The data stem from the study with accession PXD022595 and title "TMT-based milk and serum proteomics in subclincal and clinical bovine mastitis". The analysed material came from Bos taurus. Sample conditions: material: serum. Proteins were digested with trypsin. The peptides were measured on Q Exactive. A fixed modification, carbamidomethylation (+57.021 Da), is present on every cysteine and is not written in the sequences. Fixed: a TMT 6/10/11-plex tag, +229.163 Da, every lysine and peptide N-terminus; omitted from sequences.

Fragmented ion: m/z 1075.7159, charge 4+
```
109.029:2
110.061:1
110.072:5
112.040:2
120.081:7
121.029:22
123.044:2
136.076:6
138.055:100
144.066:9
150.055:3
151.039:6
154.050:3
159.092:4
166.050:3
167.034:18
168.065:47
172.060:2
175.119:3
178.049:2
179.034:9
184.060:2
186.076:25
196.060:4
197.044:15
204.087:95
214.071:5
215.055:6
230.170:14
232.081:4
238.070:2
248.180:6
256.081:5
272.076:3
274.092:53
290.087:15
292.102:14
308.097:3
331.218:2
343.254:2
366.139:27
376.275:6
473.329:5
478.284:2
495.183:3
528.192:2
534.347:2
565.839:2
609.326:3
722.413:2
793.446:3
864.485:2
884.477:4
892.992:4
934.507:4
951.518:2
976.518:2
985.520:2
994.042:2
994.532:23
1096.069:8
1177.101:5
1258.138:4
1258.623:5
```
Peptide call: TFMLAASWNGTK with an N-glycan of about 2515 Da, composition not settled
Match probability: 0.90
Lower-ranked matches: nothing close
Neutral mass: 4298.834 Da
Matched peaks: y1 at 376.275 | y3 at 534.347 | b1 at 331.218 | b2 at 478.284 | b3 at 609.326 | b4 at 722.413 | b5 at 793.446 | b6 at 864.485 | b7 at 951.518 | HexNAc fragment at 138.055 | HexNAc fragment at 144.066 | HexNAc-2H2O at 168.065 | HexNAc-H2O at 186.076 | HexNAc at 204.087 | HexHexNAc at 366.139 | Hex2HexNAc at 528.192 | Y0++ at 892.992 | Y1++ at 994.532 | Y2++ at 1096.069 | Y3++ at 1177.101 | immonium F at 120.081 | immonium W at 159.092 | intact tag at 230.170